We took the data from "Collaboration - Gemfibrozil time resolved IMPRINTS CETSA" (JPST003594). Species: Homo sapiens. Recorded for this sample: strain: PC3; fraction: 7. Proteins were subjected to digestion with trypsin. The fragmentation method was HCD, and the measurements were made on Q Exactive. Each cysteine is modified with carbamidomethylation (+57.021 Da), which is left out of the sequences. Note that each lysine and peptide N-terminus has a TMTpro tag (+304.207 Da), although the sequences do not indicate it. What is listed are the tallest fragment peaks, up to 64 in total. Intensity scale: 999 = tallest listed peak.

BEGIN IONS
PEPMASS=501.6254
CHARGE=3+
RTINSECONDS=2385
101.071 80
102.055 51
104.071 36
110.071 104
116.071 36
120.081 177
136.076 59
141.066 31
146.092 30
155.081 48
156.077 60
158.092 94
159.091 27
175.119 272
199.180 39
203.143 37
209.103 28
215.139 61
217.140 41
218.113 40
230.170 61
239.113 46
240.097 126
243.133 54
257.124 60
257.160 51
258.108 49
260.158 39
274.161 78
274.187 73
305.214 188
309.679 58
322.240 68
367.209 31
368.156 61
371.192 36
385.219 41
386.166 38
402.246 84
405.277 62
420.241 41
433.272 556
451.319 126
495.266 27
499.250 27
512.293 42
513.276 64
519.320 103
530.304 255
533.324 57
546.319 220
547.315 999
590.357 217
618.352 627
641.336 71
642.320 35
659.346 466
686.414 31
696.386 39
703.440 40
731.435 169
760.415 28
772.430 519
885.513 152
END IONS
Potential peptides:
  QNALLEQQVR [0.99]
Elemental formula: C58[13C]7H112N18[15N]2O20 | Bonds covered: 9 of 9 | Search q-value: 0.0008 | Source protein: Protein max (MAX, P61244) | Precursor neutral mass: 1501.854 Da
Ion assignments:
101.07 imm. Q
102.06 imm. E
158.09 y_1-NH3
175.12 y_1
215.14 internal LE-CO
240.10 internal EQ-H2O
243.13 internal LE
257.12 internal QQ
257.16 y_2-NH3
258.11 internal EQ
274.19 y_2
305.21 whole tag
368.16 internal EQQ-H2O
371.19 internal LEQ
385.22 y_3-NH3
386.17 internal EQQ
402.25 y_3
405.28 a_1
433.27 b_1
499.25 internal LEQQ
512.29 y_4-H2O
513.28 y_4-NH3
519.32 a_2
530.30 y_4
547.32 b_2
590.36 a_3
618.35 b_3
641.34 y_5-H2O
642.32 y_5-NH3
659.35 y_5
703.44 a_4
731.44 b_4
772.43 y_6
885.51 y_7